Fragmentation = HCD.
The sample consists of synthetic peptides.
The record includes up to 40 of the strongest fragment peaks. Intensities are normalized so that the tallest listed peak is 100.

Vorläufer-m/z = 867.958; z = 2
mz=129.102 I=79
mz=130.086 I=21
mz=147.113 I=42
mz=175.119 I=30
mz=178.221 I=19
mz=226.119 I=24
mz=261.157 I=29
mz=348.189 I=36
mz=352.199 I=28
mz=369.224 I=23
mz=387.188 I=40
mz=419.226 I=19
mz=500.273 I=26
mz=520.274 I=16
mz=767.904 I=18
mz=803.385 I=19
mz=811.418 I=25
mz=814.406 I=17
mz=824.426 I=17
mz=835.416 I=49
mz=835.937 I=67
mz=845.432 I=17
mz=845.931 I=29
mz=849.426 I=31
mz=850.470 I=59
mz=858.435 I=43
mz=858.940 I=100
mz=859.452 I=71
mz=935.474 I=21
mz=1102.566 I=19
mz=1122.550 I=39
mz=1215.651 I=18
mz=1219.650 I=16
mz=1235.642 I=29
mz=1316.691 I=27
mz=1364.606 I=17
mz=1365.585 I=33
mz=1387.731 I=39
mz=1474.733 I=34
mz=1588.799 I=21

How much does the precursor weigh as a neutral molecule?
Using (m/z − 1.00728) × 2, the mass is 1733.901 Da.

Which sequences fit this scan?
LSGELISMRDLTASNK
Certainty: 99%

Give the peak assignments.
129.102 y1-H2O; 859.452 precursor-NH3²⁺; 147.113 y1; 387.188 b4; 1122.550 y10; 1387.731 b13; 348.189 y3; 1235.642 y11; 261.157 y2; 1316.691 b12; 500.273 b5; 811.418 y15²⁺; 1588.799 b15; 130.086 y1-NH3; 419.226 y4; 1102.566 b10; 767.904 y14²⁺; 1215.651 b11; 520.274 y5

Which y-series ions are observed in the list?
y1, y2, y3, y4, y5, y10, y11, y14 and y15.

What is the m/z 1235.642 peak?
m/z 1235.642: y11, the last 11 residues (ISMRDLTASNK), charge 1+.